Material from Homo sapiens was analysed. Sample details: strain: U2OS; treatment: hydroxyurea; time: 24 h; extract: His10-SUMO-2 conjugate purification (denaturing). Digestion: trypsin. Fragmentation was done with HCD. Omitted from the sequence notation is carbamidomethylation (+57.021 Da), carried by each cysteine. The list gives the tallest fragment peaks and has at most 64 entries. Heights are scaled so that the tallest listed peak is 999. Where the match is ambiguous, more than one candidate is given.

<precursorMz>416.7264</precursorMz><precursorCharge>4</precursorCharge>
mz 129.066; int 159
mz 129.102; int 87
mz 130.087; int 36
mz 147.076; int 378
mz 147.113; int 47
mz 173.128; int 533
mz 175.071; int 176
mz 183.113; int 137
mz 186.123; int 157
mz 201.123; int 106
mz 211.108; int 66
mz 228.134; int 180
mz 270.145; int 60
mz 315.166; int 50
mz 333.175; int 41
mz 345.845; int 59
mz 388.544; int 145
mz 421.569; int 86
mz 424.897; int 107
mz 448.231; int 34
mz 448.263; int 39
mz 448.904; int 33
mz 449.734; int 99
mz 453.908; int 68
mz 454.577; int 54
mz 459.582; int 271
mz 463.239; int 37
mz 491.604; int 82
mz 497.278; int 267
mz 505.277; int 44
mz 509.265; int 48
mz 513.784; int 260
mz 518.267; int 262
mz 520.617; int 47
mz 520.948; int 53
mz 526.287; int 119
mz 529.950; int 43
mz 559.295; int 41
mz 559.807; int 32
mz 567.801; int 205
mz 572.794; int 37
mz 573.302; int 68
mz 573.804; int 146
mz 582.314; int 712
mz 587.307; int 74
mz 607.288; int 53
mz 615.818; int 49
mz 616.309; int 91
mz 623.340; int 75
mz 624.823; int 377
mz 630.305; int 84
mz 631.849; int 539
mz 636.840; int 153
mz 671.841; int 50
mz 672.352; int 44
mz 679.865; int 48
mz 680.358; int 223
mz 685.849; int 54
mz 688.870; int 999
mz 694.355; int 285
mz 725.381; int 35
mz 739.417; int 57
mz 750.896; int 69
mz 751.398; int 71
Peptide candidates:
1) SSLNVHMRLHRGEK - 99%
Formula: C69H118N26O20S | Mass error: +1.7 ppm | Explained intensity: 65% | Protein: Zinc finger and BTB domain-containing protein 20 (ZBTB20, Q9HC78) | Position in protein: 647-660 | Species: Homo sapiens | Neutral mass: 1662.876 Da
Marked peaks: y1-H2O = 129.102; y1-NH3 = 130.087; a2 = 147.076; y1 = 147.113; SL-CO internal = 173.128; b2 = 175.071; SL-H2O internal = 183.113; SL internal = 201.123; LN internal = 228.134; b3-H2O = 270.145; y3-H2O = 315.166; y3 = 333.175; y9+++ = 388.544; y10+++ = 421.569; y7++ = 448.263; y11+++ = 459.582; b8++ = 463.239; y12+++ = 497.278; y8-NH3++ = 505.277; y8++ = 513.784; y13+++ = 526.287; y9-NH3++ = 573.804; y9++ = 582.314; y10-NH3++ = 623.340; y10++ = 631.849; y11-H2O++ = 679.865; y11-NH3++ = 680.358; y11++ = 688.870; y6 = 739.417